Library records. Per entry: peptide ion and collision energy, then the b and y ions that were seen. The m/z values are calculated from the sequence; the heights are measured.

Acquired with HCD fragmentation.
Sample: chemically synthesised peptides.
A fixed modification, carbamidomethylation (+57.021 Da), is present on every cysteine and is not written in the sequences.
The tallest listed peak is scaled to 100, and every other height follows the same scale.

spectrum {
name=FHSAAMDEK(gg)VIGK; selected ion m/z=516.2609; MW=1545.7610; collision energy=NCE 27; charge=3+
(147.113 59%) = y1
(204.134 100%) = y2
(285.135 55%) = b2
(317.218 48%) = y3
(329.716 15%) = y5^2+
(372.167 5%) = b3
(380.658 6%) = b7^2+
(394.237 3%) = y6^2+
(416.287 38%) = y4
(443.204 7%) = b4
(451.751 11%) = y7^2+
(514.241 52%) = b5
(517.271 32%) = y8^2+
(566.248 14%) = b9^2+
(588.308 4%) = y10^2+
(615.782 18%) = b10^2+
(631.824 18%) = y11^2+
(645.281 25%) = b6
(658.425 29%) = y5
(700.354 12%) = y12^2+
(760.308 30%) = b7
(787.467 15%) = y6
(889.351 11%) = b8
(902.494 28%) = y7
}

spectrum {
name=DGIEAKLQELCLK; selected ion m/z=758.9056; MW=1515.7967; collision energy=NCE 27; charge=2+
(147.113 18%) = y1
(173.056 2%) = b2
(260.197 20%) = y2
(286.140 32%) = b3
(415.182 21%) = b4
(420.228 27%) = y3
(486.219 23%) = b5
(492.753 4%) = b9^2+
(516.299 8%) = y8^2+
(533.312 23%) = y4
(549.295 5%) = b10^2+
(551.818 29%) = y9^2+
(614.314 9%) = b6
(616.339 38%) = y10^2+
(629.311 3%) = b11^2+
(662.354 19%) = y5
(672.881 12%) = y11^2+
(701.392 100%) = y12^2+
(727.398 27%) = b7
(790.413 35%) = y6
(855.457 10%) = b8
(903.497 69%) = y7
(984.500 17%) = b9
(1031.592 38%) = y8
(1097.584 16%) = b10
(1102.629 37%) = y9
(1231.672 26%) = y10
(1257.614 13%) = b11
(1370.698 12%) = b12
}

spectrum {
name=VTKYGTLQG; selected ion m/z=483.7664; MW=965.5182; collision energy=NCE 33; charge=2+
(201.123 65%) = b2
(204.098 67%) = y2
(317.182 13%) = y3
(329.218 10%) = b3
(382.221 7%) = b7^2+
(418.230 4%) = y4
(475.251 10%) = y5
(492.282 20%) = b4
(549.303 9%) = b5
(638.314 26%) = y6
(650.351 43%) = b6
(763.435 36%) = b7
(766.409 100%) = y7
(867.457 100%) = y8
}

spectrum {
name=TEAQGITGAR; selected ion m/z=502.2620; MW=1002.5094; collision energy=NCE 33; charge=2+
(175.119 8%) = y1
(231.098 87%) = b2
(246.156 2%) = y2
(302.135 18%) = b3
(303.178 12%) = y3
(351.698 3%) = y7^2+
(404.225 37%) = y4
(430.193 2%) = b4
(487.215 2%) = b5
(517.309 14%) = y5
(574.331 96%) = y6
(702.389 44%) = y7
(773.426 100%) = y8
(902.469 4%) = y9
}

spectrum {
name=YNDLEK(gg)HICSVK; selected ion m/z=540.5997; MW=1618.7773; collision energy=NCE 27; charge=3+
(147.113 12%) = y1
(246.181 2%) = y2
(278.114 16%) = b2
(333.213 4%) = y3
(372.197 5%) = y6^2+
(393.140 8%) = b3
(506.225 2%) = b4
(507.736 1%) = b7^2+
(557.787 11%) = y8^2+
(564.278 1%) = b8^2+
(606.328 11%) = y5
(614.329 26%) = y9^2+
(671.843 100%) = y10^2+
(728.864 92%) = y11^2+
(737.343 4%) = b11^2+
(743.387 13%) = y6
(985.525 5%) = y7
(1114.567 3%) = y8
}